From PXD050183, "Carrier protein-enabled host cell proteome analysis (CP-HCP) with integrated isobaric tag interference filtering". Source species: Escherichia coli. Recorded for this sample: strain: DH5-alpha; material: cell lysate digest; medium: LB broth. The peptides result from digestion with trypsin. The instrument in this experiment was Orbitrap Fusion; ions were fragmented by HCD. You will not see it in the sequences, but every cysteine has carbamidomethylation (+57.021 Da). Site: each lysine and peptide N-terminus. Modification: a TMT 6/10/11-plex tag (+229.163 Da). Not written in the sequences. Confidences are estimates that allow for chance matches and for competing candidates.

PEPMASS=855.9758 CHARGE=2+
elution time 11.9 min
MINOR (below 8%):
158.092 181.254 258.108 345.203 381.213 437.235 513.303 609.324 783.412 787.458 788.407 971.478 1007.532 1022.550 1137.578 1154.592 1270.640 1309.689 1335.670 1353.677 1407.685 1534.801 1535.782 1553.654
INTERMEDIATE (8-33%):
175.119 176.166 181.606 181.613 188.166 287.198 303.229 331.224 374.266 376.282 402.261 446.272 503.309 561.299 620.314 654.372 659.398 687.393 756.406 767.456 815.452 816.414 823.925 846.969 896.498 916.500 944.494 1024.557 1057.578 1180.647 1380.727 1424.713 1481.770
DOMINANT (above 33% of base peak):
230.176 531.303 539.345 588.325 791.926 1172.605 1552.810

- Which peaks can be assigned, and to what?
  376.282: y1
539.345: y2
654.372: y3
767.456: y4
896.498: y5
1024.557: y6
1180.647: y8
1309.689: y9
1380.727: y10
331.224: b1
402.261: b2
531.303: b3
588.325: b4
687.393: b5
815.452: b6
944.494: b7
1057.578: b8
1172.605: b9
1335.670: b10
1007.532: y6-NH3
1154.592: b9-H2O
303.229: a1
374.266: a2
503.309: a3
659.398: a5
787.458: a6
916.500: a7
846.969: precursor-H2O++
258.108: internal-QE

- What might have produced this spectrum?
  TAEGVQEIDYK [0.99]

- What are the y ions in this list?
  y1, y2, y3, y4, y5, y6, y8, y9 and y10.

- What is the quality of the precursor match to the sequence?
  That is an error of +7.5 ppm, since the calculated m/z is 855.9694.

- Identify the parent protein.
  Small ribosomal subunit protein bS18 (rpsR, P0A7T9), residues 14 to 24.

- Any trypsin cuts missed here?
  No, none.